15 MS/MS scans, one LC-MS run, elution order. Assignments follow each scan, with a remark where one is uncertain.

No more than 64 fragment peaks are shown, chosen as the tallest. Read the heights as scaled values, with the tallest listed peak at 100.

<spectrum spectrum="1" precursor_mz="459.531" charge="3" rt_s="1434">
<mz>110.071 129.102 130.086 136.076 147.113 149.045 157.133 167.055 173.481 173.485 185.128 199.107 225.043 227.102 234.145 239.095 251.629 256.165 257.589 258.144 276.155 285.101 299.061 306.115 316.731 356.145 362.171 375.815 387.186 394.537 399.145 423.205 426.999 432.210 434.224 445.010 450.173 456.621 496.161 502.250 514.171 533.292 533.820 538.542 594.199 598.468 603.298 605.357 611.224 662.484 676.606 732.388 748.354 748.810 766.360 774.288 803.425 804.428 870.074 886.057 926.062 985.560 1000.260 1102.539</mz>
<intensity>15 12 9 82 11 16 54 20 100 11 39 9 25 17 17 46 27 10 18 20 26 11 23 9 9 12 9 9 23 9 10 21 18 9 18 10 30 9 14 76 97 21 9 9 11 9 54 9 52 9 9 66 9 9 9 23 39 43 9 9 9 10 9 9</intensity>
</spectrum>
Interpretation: HM(+15.99)NDPYTPEEK, 99%
Measured neutral mass: 1375.571 Da
Annotated peaks: 110.07 -> imm H, 129.10 -> y1-H2O, 130.09 -> y1-NH3, 136.08 -> imm Y, 147.11 -> y1, 199.11 -> TP internal, 227.10 -> PE internal, 251.63 -> y4(2+), 257.59 -> b4(2+), 258.14 -> y2-H2O, 276.16 -> y2, 285.10 -> b2, 306.12 -> b5(2+), 356.15 -> PEE internal, 362.17 -> PYT internal, 387.19 -> y3-H2O, 399.15 -> b3, 423.21 -> y7-H2O(2+), 432.21 -> y7(2+), 450.17 -> b4-CH4SO, 496.16 -> b4-H2O, 502.25 -> y4, 514.17 -> b4, 594.20 -> b5-NH3, 603.30 -> y5, 611.22 -> b5, 748.35 -> y6-H2O, 766.36 -> y6, 774.29 -> b6
Apparently also in the isolation window: IAAQVEASK/2 at m/z 458.76, with 185.13 -> b2, 234.15 -> y2, 256.17 -> b3, 434.22 -> y4, 533.29 -> y5, 732.39 -> y7, 803.43 -> y8

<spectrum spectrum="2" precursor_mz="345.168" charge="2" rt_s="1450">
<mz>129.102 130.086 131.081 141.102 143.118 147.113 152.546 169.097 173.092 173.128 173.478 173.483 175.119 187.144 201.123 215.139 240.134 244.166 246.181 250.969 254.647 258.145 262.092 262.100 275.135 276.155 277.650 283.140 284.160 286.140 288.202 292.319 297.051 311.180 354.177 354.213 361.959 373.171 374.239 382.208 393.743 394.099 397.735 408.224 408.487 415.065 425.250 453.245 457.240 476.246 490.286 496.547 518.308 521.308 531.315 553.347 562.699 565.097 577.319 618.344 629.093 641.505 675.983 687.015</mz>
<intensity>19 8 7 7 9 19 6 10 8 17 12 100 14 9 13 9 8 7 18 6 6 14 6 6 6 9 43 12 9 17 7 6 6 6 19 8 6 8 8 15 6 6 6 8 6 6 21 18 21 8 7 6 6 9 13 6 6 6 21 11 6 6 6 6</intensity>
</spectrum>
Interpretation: APANVM(+15.99)A, 90%
Measured neutral mass: 688.321 Da
Annotated peaks: 141.10 -> a2, 169.10 -> b2, 173.09 -> y2-CH4SO, 240.13 -> b3, 354.18 -> b4, 425.25 -> a5, 453.25 -> b5, 457.24 -> y5-CH4SO

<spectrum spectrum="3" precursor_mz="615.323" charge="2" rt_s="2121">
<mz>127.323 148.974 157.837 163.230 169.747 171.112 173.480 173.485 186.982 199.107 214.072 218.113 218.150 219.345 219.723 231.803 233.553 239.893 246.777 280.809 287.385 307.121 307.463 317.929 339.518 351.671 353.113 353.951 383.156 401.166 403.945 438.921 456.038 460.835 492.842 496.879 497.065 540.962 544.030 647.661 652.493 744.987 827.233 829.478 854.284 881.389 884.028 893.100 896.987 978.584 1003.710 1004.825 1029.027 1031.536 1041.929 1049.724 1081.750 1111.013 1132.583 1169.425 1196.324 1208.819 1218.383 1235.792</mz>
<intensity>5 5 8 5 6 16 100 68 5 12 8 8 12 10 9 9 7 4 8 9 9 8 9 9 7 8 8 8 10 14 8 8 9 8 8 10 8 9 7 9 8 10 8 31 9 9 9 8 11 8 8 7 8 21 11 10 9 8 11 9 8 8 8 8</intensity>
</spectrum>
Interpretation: no reliable match
Measured neutral mass: 1228.631 Da

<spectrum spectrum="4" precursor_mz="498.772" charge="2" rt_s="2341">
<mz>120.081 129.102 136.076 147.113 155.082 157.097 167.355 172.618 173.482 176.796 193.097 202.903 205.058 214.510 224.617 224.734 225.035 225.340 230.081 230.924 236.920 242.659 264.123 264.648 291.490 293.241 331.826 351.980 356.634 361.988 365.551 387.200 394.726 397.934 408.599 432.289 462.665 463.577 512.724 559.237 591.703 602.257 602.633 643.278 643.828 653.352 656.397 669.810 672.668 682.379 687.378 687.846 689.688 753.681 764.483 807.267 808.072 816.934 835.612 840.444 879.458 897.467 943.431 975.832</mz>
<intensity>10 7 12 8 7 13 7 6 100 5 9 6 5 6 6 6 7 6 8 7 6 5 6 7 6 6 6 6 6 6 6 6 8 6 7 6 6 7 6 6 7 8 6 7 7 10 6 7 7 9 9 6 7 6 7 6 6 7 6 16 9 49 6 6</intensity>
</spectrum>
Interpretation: VGGTTTGYLK, 90%
Measured neutral mass: 995.529 Da
Annotated peaks: 129.10 -> a2, 136.08 -> imm Y, 147.11 -> y1, 157.10 -> b2, 682.38 -> y6, 840.44 -> y8, 879.46 -> y9-H2O, 897.47 -> y9

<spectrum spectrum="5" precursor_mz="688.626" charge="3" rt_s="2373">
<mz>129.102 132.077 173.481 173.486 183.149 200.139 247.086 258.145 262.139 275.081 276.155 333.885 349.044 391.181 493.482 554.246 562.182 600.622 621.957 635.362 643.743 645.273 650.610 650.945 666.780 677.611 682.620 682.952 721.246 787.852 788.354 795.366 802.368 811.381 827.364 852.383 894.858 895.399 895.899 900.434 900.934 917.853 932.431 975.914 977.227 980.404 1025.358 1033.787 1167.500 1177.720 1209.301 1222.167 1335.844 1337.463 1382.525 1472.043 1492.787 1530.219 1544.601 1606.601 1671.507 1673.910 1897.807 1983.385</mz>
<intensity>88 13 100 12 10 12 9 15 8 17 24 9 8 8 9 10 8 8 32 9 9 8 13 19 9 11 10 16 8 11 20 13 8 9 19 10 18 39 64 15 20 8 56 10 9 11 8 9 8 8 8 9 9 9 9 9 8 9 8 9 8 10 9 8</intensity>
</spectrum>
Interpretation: NC(+57.02)SQSERDEFEKYDEK, 90%
Measured neutral mass: 2062.856 Da
Annotated peaks: 129.10 -> y1-H2O, 247.09 -> a2, 258.15 -> y2-H2O, 275.08 -> b2, 276.16 -> y2, 391.18 -> y3, 554.25 -> y4, 650.61 -> y15(3+), 650.95 -> y15(3+) M+1, 682.62 -> precursor-H2O(3+), 682.95 -> precursor-NH3(3+), 787.85 -> y12(2+), 788.35 -> y12(2+) M+1, 811.38 -> y6, 894.86 -> b14(2+), 895.40 -> y14(2+), 895.90 -> y14(2+) M+1, 1382.53 -> b11

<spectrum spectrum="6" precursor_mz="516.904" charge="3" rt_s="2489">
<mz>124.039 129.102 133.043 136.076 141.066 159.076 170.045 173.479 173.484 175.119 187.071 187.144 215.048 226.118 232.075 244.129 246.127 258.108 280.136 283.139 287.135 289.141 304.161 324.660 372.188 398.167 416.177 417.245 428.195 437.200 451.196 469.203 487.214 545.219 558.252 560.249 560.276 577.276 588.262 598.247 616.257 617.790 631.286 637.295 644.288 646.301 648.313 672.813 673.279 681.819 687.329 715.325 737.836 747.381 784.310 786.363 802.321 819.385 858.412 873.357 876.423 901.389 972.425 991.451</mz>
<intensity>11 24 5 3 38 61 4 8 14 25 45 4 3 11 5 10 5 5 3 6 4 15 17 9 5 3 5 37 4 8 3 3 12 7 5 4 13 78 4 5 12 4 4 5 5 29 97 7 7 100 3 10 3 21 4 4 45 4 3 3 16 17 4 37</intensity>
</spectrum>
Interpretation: GEAGDKDEVAC(+57.02)LER, 99%
Measured neutral mass: 1547.690 Da
Annotated peaks: 133.04 -> imm C(cam), 159.08 -> a2, 175.12 -> y1, 187.07 -> b2, 232.08 -> AC(+57.02) internal, 244.13 -> DK internal, 258.11 -> b3, 280.14 -> y4-H2O(2+), 287.14 -> y2-NH3, 289.14 -> y4(2+), 304.16 -> y2, 324.66 -> y5(2+), 372.19 -> AGDK internal, 416.18 -> GDKD internal, 417.25 -> y3, 451.20 -> b9(2+), 558.25 -> b6, 560.25 -> y4-NH3, 560.28 -> y9(2+), 577.28 -> y4, 617.79 -> y10(2+), 631.29 -> y5-NH3, 637.30 -> y11-H2O(2+), 646.30 -> y11(2+), 648.31 -> y5, 672.81 -> y12-H2O(2+), 673.28 -> b7, 681.82 -> y12(2+), 747.38 -> y6, 784.31 -> b8-H2O, 802.32 -> b8, 858.41 -> y7-H2O, 876.42 -> y7, 901.39 -> b9, 972.43 -> b10, 991.45 -> y8

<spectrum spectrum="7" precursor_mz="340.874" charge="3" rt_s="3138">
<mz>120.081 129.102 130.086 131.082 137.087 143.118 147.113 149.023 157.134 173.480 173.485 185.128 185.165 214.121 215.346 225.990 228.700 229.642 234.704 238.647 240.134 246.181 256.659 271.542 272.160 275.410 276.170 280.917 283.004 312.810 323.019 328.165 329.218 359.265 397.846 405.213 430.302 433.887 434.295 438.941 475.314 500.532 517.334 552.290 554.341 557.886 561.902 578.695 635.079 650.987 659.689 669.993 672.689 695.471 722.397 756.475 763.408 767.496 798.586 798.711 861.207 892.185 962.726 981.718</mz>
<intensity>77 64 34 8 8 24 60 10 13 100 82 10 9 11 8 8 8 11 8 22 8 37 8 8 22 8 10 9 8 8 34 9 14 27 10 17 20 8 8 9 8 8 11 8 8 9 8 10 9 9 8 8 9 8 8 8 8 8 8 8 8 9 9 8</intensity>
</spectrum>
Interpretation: FKEVSALVK, 99%
Measured neutral mass: 1019.600 Da
Annotated peaks: 120.08 -> imm F, 129.10 -> y1-H2O, 130.09 -> y1-NH3, 147.11 -> y1, 246.18 -> y2, 272.16 -> SAL internal, 276.17 -> b2, 359.27 -> y3, 405.21 -> b3, 430.30 -> y4, 517.33 -> y5

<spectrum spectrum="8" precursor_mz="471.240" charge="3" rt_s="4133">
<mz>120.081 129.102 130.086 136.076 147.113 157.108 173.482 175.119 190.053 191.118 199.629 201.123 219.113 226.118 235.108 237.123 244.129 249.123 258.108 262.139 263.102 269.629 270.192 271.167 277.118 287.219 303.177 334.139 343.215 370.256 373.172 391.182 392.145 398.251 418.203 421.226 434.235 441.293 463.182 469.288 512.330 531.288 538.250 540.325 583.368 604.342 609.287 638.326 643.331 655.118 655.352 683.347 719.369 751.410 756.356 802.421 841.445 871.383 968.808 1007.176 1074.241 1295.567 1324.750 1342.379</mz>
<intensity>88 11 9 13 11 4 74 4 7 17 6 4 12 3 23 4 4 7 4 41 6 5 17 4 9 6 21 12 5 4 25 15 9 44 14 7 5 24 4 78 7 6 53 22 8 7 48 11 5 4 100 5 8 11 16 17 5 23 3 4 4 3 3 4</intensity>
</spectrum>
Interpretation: RIQAADFAFEDK as its M+1 isotope, 90%
Measured neutral mass: 1410.698 Da (M+1 peak)
Annotated peaks: 120.08 -> imm F, 129.10 -> y1-H2O, 130.09 -> y1-NH3, 147.11 -> y1, 191.12 -> b3-NH3(2+), 199.63 -> b3(2+), 219.11 -> FA internal, 235.11 -> DF-CO internal, 244.13 -> y2-H2O, 249.12 -> FE-CO internal, 258.11 -> AAD internal, 262.14 -> y2, 263.10 -> DF internal, 269.63 -> y4(2+), 270.19 -> b2, 277.12 -> FE internal, 334.14 -> ADF internal, 370.26 -> a3, 373.17 -> y3-H2O, 391.18 -> y3, 392.15 -> FED internal, 398.25 -> b3, 441.29 -> a4, 463.18 -> AFED internal, 469.29 -> b4, 512.33 -> a5, 538.25 -> y4, 540.33 -> b5, 609.29 -> y5, 638.33 -> b6-NH3, 655.35 -> b6, 756.36 -> y6, 802.42 -> b7, 871.38 -> y7

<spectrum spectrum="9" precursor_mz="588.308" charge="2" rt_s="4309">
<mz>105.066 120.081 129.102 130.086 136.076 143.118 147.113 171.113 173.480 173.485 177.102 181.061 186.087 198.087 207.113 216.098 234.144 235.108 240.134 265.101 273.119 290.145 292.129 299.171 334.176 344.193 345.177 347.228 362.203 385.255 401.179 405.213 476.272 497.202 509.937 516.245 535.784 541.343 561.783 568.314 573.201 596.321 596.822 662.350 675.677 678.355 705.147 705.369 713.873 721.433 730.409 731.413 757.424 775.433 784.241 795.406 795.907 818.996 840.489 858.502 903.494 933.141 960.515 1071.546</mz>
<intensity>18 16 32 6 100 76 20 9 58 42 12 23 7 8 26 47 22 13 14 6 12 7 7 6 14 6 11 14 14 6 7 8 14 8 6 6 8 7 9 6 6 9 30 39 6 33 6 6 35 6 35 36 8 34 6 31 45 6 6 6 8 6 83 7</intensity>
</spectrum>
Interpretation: SQGQIWESIK, 99%
Measured neutral mass: 1174.601 Da
Annotated peaks: 129.10 -> y1-H2O, 130.09 -> y1-NH3, 147.11 -> y1, 198.09 -> b2-H2O, 216.10 -> b2, 273.12 -> b3, 299.17 -> GQI internal, 347.23 -> y3, 401.18 -> b4, 476.27 -> y4, 516.25 -> IWES internal, 535.78 -> y9-H2O(2+), 662.35 -> y5, 757.42 -> y6-H2O, 775.43 -> y6, 903.49 -> y7, 960.52 -> y8, 1071.55 -> y9-NH3
Apparently also in the isolation window: GIYAYGFEKPSAIQSK/3 at m/z 586.97, with 171.11 -> b2, 234.14 -> y2, 334.18 -> b3, 362.20 -> y3, 405.21 -> b4, 730.41 -> y7, 858.50 -> y8

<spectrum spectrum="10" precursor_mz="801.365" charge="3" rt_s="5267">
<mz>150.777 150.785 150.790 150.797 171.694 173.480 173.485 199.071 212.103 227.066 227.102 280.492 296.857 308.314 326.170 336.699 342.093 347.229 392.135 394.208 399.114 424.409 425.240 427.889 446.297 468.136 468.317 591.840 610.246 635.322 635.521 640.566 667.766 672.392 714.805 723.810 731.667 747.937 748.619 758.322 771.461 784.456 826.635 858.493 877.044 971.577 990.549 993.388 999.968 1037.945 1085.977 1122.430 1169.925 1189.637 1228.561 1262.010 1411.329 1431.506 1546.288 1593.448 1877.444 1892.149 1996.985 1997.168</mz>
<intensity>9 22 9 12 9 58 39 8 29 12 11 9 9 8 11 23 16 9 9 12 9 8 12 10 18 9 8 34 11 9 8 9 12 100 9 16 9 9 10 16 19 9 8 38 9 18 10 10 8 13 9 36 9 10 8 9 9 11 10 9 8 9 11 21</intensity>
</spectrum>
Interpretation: no confident match
Measured neutral mass: 2401.073 Da

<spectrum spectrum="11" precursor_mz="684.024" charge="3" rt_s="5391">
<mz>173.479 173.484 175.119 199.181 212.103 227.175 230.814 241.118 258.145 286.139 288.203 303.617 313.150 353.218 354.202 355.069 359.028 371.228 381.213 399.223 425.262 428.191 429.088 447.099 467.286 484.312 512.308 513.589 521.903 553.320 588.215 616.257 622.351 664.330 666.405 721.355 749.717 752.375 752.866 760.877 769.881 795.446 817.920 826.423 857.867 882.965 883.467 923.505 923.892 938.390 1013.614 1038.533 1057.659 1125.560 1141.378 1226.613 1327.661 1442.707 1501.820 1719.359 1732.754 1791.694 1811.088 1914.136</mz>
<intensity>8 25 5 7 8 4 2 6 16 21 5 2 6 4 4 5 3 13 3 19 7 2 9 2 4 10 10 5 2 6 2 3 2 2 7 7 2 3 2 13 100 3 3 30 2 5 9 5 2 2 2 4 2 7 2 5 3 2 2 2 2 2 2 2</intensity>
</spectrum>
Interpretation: none found
Measured neutral mass: 2049.050 Da

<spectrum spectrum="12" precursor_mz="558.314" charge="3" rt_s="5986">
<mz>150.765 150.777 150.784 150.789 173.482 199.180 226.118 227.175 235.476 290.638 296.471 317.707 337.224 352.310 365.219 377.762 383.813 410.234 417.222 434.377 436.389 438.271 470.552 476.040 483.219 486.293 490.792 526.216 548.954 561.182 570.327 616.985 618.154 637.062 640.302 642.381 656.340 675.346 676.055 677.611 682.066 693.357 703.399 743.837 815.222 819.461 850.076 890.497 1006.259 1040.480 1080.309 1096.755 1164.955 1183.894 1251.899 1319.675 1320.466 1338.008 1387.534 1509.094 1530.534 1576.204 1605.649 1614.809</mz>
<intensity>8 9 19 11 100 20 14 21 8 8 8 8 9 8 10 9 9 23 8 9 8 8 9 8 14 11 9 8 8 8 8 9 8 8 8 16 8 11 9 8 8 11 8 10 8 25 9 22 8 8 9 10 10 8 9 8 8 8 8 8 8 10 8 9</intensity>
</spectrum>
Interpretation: QAEPGPLPQLGVPELK, 90%
Measured neutral mass: 1671.920 Da
Annotated peaks: 483.22 -> b5, 486.29 -> y4, 490.79 -> y9(2+), 642.38 -> y6, 675.35 -> b7-H2O, 693.36 -> b7

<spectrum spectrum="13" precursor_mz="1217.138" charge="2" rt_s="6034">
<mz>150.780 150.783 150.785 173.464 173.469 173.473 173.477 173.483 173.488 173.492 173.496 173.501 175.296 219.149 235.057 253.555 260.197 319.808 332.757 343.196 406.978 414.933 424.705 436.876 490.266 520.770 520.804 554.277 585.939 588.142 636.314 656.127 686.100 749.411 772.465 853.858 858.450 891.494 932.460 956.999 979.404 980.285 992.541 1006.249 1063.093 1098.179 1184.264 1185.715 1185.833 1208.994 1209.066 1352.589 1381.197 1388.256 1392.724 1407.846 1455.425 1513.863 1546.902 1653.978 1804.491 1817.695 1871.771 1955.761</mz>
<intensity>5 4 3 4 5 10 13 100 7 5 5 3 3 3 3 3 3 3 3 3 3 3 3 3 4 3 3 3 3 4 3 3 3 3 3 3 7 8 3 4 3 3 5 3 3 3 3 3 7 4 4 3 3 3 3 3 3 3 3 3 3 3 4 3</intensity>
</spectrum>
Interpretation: TAAVFVEPVQGEGGVTPSTQAFLK, 90%
Measured neutral mass: 2432.261 Da
Annotated peaks: 260.20 -> y2, 343.20 -> b4, 490.27 -> b5, 858.45 -> y17(2+), 891.49 -> y8, 992.54 -> y9

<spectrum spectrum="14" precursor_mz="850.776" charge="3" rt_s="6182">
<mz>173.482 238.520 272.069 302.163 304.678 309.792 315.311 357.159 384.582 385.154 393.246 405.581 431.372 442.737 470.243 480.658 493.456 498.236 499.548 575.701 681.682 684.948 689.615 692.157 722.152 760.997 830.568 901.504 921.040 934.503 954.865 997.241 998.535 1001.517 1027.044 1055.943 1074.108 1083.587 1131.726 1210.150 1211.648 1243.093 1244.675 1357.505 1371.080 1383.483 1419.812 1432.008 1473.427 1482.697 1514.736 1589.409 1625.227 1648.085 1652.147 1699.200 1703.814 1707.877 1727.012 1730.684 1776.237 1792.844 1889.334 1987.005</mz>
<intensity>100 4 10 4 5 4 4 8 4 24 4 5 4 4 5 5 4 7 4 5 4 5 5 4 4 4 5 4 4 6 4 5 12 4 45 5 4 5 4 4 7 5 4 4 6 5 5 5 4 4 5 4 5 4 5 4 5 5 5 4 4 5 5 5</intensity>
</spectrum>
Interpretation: (-17.03)-QC(+57.02)LIGGAAIDATGKPLPDETLEVAK, 90%
Measured neutral mass: 2549.306 Da
Annotated peaks: 272.07 -> b2, 357.16 -> a3, 385.15 -> b3, 470.24 -> a4, 498.24 -> b4, 934.50 -> y18(2+), 998.54 -> y20(2+), 1001.52 -> y9, 1027.04 -> y21(2+), 1083.59 -> y22(2+), 1211.65 -> y11

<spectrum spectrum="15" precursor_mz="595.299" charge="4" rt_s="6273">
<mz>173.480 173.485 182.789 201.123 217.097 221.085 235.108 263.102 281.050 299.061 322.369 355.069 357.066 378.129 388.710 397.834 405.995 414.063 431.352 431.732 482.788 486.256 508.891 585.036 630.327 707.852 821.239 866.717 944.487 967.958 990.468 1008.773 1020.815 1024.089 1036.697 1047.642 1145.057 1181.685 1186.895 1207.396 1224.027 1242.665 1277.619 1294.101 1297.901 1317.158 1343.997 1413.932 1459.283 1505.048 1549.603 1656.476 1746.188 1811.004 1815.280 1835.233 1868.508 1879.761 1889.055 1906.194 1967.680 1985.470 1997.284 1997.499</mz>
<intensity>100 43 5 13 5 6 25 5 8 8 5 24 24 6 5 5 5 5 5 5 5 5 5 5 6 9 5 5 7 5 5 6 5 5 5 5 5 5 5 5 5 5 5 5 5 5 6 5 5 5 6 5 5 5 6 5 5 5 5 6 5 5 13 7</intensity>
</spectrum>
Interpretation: unidentified
Measured neutral mass: 2377.167 Da

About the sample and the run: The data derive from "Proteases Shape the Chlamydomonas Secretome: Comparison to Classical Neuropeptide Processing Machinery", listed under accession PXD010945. Origin (species): Chlamydomonas reinhardtii. The sample: material: soluble secretome of mating gametes; extract: SDS-PAGE gel slice, tryptic digest. Enzymatic digestion was performed using trypsin. Instrument and fragmentation method: Orbitrap Fusion, HCD.